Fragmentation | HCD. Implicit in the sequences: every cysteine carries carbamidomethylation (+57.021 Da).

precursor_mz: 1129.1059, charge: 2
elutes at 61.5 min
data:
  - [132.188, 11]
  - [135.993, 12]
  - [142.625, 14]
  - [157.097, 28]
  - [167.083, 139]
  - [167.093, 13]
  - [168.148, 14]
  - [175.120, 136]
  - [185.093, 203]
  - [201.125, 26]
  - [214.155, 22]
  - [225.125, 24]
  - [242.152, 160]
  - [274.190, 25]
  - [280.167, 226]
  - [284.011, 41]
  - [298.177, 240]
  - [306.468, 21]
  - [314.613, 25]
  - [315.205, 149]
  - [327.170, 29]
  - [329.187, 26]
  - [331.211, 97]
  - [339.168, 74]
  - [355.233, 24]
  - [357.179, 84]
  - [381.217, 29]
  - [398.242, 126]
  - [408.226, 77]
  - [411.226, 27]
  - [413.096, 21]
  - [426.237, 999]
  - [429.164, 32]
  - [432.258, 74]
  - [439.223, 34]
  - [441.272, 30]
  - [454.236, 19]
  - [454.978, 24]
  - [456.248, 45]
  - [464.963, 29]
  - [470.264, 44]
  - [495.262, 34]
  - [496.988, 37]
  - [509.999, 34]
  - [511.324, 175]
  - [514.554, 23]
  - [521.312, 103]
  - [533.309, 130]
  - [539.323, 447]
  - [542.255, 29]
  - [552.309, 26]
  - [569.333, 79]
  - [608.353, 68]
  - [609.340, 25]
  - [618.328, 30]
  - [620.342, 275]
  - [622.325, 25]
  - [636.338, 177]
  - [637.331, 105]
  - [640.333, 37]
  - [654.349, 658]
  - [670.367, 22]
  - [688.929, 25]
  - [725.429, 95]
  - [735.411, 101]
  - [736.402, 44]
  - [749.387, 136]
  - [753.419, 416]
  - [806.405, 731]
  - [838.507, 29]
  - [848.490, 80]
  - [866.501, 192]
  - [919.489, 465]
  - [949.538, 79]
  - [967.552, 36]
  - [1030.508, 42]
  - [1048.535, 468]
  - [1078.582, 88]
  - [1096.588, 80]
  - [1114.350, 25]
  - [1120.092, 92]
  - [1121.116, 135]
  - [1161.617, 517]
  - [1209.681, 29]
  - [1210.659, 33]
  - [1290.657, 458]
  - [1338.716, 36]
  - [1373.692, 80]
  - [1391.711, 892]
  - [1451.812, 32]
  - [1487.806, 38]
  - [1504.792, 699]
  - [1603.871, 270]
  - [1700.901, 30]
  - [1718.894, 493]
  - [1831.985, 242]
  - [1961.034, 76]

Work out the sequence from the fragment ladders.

The 2+ precursor ion, m/z 1129.1059, has neutral mass 2256.197 Da.

The y series goes from the C-terminus, and its starting value is water plus a proton (19.018):
y1 175.120: +156.102 = R
y2 274.190: +99.070 = V
y3 331.211: +57.021 = G
y4 432.258: +101.047 = T
y5 533.309: +101.051 = T
y6 620.342: +87.033 = S
y7 749.387: +129.045 = E
y8 806.405: +57.018 = G
y9 919.489: +113.084 = L/I
y10 1048.535: +129.046 = E
y11 1161.617: +113.082 = L/I
y12 1290.657: +129.040 = E
y13 1391.711: +101.054 = T
y14 1504.792: +113.081 = L/I
y15 1603.871: +99.079 = V
y16 1718.894: +115.023 = D
y17 1831.985: +113.091 = L/I
Delta mass, final y ion to intact peptide (MH+): 425.22 = an unassigned stretch

Starting from a proton (1.007), the b series reads from the N-terminus:
b2 185.093: +184.086 = a mass that would fit P + S
b3 298.177: +113.084 = L/I
b4 426.237: +128.060 = Q
b5 539.323: +113.086 = L/I
b6 654.349: +115.026 = D
b7 753.419: +99.070 = V
b8 866.501: +113.082 = L/I
b9 967.552: +101.051 = T
b10 1096.588: +129.036 = E
b11 1209.681: +113.093 = L/I
b12 1338.716: +129.035 = E
b13 1451.812: +113.096 = L/I

These singly charged ions give only part of the sequence: {184.086}LQLDVLTELELGESTTGVR. Mass does not tell L from I, so L stands for either.

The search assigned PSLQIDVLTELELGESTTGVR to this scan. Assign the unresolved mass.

184.086 = PS (calculated 184.085)
The whole peptide comes to 2256.185 Da, against 2256.197 measured.

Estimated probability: 0.99
Identified fragments:
- a2, 157.097
- b2-H2O, 167.083
- y1, 175.120
- b2, 185.093
- internal SL, 201.125
- internal LQ-CO, 214.155
- internal LQ, 242.152
- y2, 274.190
- b3-H2O, 280.167
- b3, 298.177
- internal SLQ, 329.187
- y3, 331.211
- internal LQI, 355.233
- internal QID, 357.179
- a4, 398.242
- b4-H2O, 408.226
- b4, 426.237
- y4, 432.258
- internal IDVL, 441.272
- internal QIDV, 456.248
- internal LQID, 470.264
- a5, 511.324
- b5-H2O, 521.312
- y5, 533.309
- b5, 539.323
- y6, 620.342
- b6-H2O, 636.338
- b6-NH3, 637.331
- b6, 654.349
- a7, 725.429
- b7-H2O, 735.411
- y7, 749.387
- b7, 753.419
- y8, 806.405
- a8, 838.507
- b8-H2O, 848.490
- b8, 866.501
- y9, 919.489
- b9-H2O, 949.538
- b9, 967.552
- y10, 1048.535
- b10-H2O, 1078.582
- b10, 1096.588
- p-H2O²⁺, 1120.092
- y11, 1161.617
- b11, 1209.681
- y12, 1290.657
- b12, 1338.716
- y13-H2O, 1373.692
- y13, 1391.711
- b13, 1451.812
- y14, 1504.792
- y15, 1603.871
- y16, 1718.894
- y17, 1831.985